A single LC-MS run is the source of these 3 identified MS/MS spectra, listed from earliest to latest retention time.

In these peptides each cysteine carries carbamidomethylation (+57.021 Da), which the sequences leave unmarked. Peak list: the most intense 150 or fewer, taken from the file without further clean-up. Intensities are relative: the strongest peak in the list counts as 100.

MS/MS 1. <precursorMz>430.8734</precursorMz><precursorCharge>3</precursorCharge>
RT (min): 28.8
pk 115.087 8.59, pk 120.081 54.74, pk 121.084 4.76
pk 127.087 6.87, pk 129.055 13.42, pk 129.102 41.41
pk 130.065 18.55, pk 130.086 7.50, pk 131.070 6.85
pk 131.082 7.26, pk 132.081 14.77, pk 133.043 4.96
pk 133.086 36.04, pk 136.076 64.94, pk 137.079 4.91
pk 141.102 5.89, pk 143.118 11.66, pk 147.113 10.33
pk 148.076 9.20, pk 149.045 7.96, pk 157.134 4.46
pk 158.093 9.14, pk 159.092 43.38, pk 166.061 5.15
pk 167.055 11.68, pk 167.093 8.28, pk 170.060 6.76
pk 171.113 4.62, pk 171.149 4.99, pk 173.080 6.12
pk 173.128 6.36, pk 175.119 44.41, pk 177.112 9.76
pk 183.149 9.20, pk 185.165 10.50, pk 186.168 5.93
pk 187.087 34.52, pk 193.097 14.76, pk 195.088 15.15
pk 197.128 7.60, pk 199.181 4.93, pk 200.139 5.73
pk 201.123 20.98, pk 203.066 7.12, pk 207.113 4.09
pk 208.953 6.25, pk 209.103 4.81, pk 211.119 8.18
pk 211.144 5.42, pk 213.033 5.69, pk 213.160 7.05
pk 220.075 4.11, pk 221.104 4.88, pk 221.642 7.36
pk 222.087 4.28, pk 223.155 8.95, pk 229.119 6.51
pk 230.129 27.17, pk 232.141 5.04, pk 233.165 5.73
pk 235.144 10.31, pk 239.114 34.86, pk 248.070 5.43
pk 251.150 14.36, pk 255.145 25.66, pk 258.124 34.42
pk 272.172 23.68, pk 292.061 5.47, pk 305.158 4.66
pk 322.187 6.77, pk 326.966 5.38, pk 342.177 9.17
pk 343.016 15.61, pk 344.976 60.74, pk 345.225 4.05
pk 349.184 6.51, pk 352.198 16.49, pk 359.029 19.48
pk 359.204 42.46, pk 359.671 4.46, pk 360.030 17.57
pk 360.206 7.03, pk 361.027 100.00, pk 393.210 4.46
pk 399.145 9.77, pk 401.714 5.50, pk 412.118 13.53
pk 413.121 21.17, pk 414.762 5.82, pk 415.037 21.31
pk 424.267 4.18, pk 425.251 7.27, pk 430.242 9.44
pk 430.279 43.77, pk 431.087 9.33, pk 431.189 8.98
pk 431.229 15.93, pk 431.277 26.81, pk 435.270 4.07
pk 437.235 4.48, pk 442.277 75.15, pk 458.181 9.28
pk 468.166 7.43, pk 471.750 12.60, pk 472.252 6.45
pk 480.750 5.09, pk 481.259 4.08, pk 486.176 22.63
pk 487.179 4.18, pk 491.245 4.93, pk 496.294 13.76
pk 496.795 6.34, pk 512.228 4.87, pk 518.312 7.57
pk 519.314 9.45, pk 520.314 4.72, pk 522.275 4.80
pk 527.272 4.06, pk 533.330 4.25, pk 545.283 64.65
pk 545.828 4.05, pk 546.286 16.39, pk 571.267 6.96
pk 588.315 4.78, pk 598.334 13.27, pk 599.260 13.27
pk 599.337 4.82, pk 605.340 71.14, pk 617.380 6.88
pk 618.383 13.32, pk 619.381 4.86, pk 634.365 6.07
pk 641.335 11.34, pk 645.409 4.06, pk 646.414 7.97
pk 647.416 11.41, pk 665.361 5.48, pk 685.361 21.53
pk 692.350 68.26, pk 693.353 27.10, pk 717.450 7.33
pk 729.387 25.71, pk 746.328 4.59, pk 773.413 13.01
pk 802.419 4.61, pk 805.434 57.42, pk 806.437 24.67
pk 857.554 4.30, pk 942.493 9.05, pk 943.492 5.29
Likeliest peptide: SCTHLFWSPR
Match probability: 99%
Molecular formula: C58H83N17O15S; Precursor error: +0.7 ppm; Backbone bonds with an ion: 8 of 9; Protein's organism: Drosophila melanogaster
Fragment assignments: 175.119 -> y1+, 272.172 -> y2+, 359.204 -> y3+, 545.283 -> y4+, 692.350 -> y5+, 805.434 -> y6+, 942.493 -> y7+, 471.750 -> y7++, 522.275 -> y8++, 248.070 -> b2+, 486.176 -> b4+, 599.260 -> b5+, 746.328 -> b6+, 158.093 -> y1-NH3+, 255.145 -> y2-NH3+, 342.177 -> y3-NH3+, 527.272 -> y4-H2O+, 468.166 -> b4-H2O+, 220.075 -> a2+, 458.181 -> a4+, 571.267 -> a5+, 352.198 -> int(THL), 399.145 -> int(CTH), 512.228 -> int(CTHL), 120.081 -> immonium F, 133.043 -> immonium C(cam), 159.092 -> immonium W, 121.084 -> immonium F iso1, 360.206 -> y3+ iso1, 472.252 -> y7++ iso1, 487.179 -> b4+ iso1, 546.286 -> y4+ iso1, 693.353 -> y5+ iso1, 806.437 -> y6+ iso1, 943.492 -> y7+ iso1

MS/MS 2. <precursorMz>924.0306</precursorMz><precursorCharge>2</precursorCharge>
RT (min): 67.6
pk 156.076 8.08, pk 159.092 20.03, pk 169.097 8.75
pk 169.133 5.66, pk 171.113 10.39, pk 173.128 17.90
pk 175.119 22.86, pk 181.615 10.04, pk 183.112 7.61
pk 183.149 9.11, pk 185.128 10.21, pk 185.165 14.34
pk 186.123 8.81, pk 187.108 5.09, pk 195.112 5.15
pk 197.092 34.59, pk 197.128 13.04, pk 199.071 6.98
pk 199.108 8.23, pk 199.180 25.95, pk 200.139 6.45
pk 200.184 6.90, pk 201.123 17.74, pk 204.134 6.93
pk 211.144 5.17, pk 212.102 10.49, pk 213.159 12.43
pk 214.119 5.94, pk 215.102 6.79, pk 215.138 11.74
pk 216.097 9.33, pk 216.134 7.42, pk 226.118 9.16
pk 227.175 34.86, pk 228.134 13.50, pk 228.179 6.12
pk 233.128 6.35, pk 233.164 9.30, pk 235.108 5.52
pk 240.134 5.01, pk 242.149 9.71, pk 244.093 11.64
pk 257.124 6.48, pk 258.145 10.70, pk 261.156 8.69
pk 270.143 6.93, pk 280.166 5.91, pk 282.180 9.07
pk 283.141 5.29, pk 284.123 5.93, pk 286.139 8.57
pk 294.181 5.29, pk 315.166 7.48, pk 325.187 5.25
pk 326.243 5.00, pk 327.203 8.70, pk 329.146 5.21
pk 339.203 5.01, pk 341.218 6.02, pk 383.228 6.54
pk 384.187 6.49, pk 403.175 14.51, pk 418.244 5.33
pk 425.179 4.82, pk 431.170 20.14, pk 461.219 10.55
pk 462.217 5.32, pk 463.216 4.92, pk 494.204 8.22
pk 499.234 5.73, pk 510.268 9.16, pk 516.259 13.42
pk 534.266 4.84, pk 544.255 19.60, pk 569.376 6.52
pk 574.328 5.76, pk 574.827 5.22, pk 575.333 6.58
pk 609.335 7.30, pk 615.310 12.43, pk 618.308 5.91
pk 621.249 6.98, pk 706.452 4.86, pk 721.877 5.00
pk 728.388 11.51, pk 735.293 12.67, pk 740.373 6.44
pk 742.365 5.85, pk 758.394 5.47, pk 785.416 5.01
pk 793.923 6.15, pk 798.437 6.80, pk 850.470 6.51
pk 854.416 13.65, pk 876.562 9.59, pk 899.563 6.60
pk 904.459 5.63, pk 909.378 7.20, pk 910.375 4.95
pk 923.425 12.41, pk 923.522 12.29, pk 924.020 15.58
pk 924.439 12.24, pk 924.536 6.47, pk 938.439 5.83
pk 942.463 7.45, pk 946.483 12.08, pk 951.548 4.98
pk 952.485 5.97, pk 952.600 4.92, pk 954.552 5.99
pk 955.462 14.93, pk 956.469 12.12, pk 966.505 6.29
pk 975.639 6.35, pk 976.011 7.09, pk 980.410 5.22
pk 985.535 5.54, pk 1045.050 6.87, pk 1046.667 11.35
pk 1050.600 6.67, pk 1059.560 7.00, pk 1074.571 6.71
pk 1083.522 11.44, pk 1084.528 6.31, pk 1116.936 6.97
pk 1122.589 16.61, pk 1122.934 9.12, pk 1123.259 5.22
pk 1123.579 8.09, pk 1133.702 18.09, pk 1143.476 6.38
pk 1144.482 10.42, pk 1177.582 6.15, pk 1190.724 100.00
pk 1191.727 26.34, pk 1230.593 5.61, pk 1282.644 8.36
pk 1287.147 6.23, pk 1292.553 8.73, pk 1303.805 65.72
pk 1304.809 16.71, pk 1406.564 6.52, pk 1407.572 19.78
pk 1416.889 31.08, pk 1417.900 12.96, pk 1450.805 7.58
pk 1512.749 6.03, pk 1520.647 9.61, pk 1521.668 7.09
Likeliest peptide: GCGGVIIGSAVSFLILKR
Match probability: 90%
Molecular formula: C83H143N23O22S; Precursor error: -1.7 ppm; Backbone bonds with an ion: 8 of 17; Protein's organism: Drosophila melanogaster
Fragment assignments: 175.119 -> y1+, 876.562 -> y7+, 975.639 -> y8+, 1046.667 -> y9+, 1133.702 -> y10+, 1190.724 -> y11+, 1303.805 -> y12+, 1416.889 -> y13+, 431.170 -> b5+, 544.255 -> b6+, 854.416 -> b10-H2O+, 403.175 -> a5+, 516.259 -> a6+, 214.119 -> int(GGV), 216.097 -> int(GSA), 240.134 -> int(IGS-H2O), 258.145 -> int(IGS), 315.166 -> int(GSAV), 326.243 -> int(VII), 327.203 -> int(GGVI), 1191.727 -> y11+ iso1, 1304.809 -> y12+ iso1, 1417.900 -> y13+ iso1

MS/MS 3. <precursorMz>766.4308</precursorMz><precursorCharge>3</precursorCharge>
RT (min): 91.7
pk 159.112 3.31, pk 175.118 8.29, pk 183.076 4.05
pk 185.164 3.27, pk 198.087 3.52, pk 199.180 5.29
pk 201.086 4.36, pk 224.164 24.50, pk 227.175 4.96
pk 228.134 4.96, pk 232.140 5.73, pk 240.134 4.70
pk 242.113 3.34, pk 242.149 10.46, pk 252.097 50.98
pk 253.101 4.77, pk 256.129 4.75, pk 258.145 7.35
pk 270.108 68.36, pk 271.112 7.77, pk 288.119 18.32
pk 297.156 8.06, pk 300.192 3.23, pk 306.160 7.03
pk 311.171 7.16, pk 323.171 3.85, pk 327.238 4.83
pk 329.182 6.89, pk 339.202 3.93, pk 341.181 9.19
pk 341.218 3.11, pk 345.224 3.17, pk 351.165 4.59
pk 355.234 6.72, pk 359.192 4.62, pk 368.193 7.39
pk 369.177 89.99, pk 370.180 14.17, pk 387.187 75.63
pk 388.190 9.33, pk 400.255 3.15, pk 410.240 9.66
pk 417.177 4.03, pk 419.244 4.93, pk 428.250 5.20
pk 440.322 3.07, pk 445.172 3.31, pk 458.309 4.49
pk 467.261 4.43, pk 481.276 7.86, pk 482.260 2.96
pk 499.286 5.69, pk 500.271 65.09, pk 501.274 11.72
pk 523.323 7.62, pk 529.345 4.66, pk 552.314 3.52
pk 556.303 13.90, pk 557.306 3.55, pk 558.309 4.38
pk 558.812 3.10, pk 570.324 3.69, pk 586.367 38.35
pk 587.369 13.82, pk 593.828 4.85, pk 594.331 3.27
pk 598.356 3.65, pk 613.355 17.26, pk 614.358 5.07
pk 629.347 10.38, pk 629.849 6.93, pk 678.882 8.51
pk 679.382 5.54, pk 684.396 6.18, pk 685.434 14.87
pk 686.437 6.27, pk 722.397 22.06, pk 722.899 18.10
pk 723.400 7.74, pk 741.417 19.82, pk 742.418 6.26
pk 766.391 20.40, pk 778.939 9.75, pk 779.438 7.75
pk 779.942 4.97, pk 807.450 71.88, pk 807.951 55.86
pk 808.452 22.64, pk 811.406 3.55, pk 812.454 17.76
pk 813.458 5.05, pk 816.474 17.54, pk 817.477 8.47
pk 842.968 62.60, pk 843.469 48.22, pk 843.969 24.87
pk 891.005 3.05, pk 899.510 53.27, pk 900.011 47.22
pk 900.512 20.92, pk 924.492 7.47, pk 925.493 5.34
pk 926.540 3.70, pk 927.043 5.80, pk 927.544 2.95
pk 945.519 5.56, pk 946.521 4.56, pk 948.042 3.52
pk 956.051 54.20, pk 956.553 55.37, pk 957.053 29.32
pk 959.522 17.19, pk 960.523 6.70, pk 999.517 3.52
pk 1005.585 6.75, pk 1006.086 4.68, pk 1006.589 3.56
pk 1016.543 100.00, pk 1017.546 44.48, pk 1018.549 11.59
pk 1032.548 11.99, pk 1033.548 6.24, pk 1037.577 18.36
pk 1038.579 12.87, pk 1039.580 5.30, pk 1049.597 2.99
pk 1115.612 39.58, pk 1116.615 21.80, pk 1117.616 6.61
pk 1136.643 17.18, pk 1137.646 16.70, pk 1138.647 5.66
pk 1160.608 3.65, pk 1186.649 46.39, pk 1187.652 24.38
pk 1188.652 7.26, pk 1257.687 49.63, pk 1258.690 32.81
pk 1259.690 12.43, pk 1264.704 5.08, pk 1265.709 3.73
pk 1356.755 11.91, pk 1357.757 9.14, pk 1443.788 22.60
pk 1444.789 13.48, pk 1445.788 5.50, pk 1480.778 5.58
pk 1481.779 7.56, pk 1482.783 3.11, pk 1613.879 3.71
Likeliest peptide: (ac)-ASSVILAGLSVAAVGFAGKHLMR
Match probability: 99%
Molecular formula: C103H173N29O28S; Precursor error: -0.9 ppm; Backbone bonds with an ion: 20 of 22; Protein's organism: Drosophila melanogaster
Fragment assignments: 175.118 -> y1+, 306.160 -> y2+, 419.244 -> y3+, 556.303 -> y4+, 812.454 -> y7+, 959.522 -> y8+, 1016.543 -> y9+, 1115.612 -> y10+, 558.309 -> y10++, 1186.649 -> y11+, 593.828 -> y11++, 1257.687 -> y12+, 629.347 -> y12++, 1356.755 -> y13+, 678.882 -> y13++, 1443.788 -> y14+, 722.397 -> y14++, 778.939 -> y15++, 807.450 -> y16++, 842.968 -> y17++, 899.510 -> y18++, 956.051 -> y19++, 1005.585 -> y20++, 201.086 -> b2+, 288.119 -> b3+, 387.187 -> b4+, 500.271 -> b5+, 613.355 -> b6+, 684.396 -> b7+, 741.417 -> b8+, 1613.879 -> b18+, 999.517 -> y9-NH3+, 891.005 -> y18-NH3++, 183.076 -> b2-H2O+, 270.108 -> b3-H2O+, 369.177 -> b4-H2O+, 482.260 -> b5-H2O+, 359.192 -> a4+, 199.180 -> int(IL-CO), 227.175 -> int(IL), 228.134 -> int(AVG), 240.134 -> int(GLS-H2O), 242.149 -> int(LAG), 258.145 -> int(GLS), 300.192 -> int(SVI), 329.182 -> int(AGLS), 341.218 -> int(VAAV), 355.234 -> int(ILAG), 271.112 -> b3-H2O+ iso1, 370.180 -> b4-H2O+ iso1, 388.190 -> b4+ iso1, 501.274 -> b5+ iso1, 557.306 -> y4+ iso1, 558.812 -> y10++ iso1, 594.331 -> y11++ iso1, 614.358 -> b6+ iso1, 629.849 -> y12++ iso1, 679.382 -> y13++ iso1, 722.899 -> y14++ iso1, 723.400 -> y14++ iso2, 742.418 -> b8+ iso1, 779.438 -> y15++ iso1, 779.942 -> y15++ iso2, 807.951 -> y16++ iso1, 808.452 -> y16++ iso2, 813.458 -> y7+ iso1, 843.469 -> y17++ iso1, 843.969 -> y17++ iso2, 900.011 -> y18++ iso1, 900.512 -> y18++ iso2, 956.553 -> y19++ iso1, 957.053 -> y19++ iso2, 960.523 -> y8+ iso1, 1006.086 -> y20++ iso1, 1006.589 -> y20++ iso2, 1017.546 -> y9+ iso1, 1018.549 -> y9+ iso2, 1116.615 -> y10+ iso1, 1117.616 -> y10+ iso2, 1187.652 -> y11+ iso1, 1188.652 -> y11+ iso2, 1258.690 -> y12+ iso1, 1259.690 -> y12+ iso2, 1357.757 -> y13+ iso1, 1444.789 -> y14+ iso1, 1445.788 -> y14+ iso2

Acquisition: Source species: Drosophila melanogaster. TurboID proximity labeling in Drosophila ovaries was used to map the proximal proteome of the piRNA biogenesis endoribonuclease Zucchini (Zuc). Biotinylated peptides from ovaries expressing Zuc-TurboID were compared with a control TurboID construct, here a nuclear export signal (NES) TurboID. Recorded for this sample: material: ovary; genotype: transgenic Zucchini-TurboID; treatment: bait: Zucchini-TurboID; extract: streptavidin-enriched biotinylated peptides. Digestion was done with trypsin. Instrument = Orbitrap Eclipse; fragmentation = HCD.